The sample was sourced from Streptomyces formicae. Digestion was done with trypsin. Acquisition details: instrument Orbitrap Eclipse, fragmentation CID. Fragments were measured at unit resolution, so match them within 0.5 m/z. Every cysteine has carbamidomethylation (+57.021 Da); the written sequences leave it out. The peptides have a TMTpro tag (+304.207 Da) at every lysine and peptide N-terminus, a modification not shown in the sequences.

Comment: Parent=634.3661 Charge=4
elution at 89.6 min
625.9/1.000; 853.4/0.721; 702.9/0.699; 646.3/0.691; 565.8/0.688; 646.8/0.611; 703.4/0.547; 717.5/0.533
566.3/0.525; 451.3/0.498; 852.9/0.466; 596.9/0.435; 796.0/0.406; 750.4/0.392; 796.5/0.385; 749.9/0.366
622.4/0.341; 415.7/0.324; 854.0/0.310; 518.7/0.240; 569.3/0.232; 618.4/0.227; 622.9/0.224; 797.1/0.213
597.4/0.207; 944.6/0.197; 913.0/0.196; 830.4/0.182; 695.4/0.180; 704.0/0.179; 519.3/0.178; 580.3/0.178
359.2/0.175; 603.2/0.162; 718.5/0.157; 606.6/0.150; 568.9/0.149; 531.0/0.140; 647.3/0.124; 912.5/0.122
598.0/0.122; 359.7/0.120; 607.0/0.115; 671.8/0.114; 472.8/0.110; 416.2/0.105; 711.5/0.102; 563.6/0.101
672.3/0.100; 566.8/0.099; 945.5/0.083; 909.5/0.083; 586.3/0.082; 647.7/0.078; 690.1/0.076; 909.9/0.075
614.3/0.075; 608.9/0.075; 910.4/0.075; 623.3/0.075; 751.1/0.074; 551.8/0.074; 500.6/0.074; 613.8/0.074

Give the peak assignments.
{"y11^2+": 853.4, "y9^2+": 702.9, "y8^2+": 646.3, "b4": 717.5, "y1": 451.3, "y10^2+": 796.0, "b10^2+": 750.4, "b8^2+": 622.4, "y11^3+": 569.3, "b3": 618.4, "b6": 944.6, "b5": 830.4, "y2": 580.3, "b4 M+1": 718.5, "b13^2+": 912.5, "y12^3+": 607.0, "b9^2+": 671.8, "y3": 711.5, "b6 M+1": 945.5, "y12^2+": 909.5}

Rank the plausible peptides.
QGQVINWIVRPIDMEK 0.99